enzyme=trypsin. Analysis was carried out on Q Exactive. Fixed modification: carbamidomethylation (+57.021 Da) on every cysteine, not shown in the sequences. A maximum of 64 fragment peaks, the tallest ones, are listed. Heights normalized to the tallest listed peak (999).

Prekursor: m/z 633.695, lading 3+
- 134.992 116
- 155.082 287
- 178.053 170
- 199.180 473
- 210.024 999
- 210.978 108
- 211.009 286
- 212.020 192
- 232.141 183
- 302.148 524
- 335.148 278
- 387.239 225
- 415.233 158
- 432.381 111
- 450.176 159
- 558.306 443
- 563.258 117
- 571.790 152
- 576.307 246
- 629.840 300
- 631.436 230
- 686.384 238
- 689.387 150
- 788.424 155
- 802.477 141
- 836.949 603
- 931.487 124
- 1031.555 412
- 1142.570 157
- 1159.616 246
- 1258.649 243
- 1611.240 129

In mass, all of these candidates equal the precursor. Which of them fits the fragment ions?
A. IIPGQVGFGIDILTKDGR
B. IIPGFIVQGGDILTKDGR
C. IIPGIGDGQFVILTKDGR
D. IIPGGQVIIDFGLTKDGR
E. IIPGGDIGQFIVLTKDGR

IIPGFIVQGGDILTKDGR, labeled B.

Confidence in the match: very strong
Fragment annotation:
- 155.082: int. PG
- 199.180: a2
- 232.141: y2
- 302.148: int. PGF
- 415.233: int. IPGF
- 558.306: y5-H2O
- 571.790: y11-NH3++
- 576.307: y5
- 629.840: y12++
- 686.384: y13++
- 689.387: y6
- 788.424: y15++
- 802.477: y7
- 836.949: y16++
- 1031.555: y10
- 1142.570: y11-NH3
- 1159.616: y11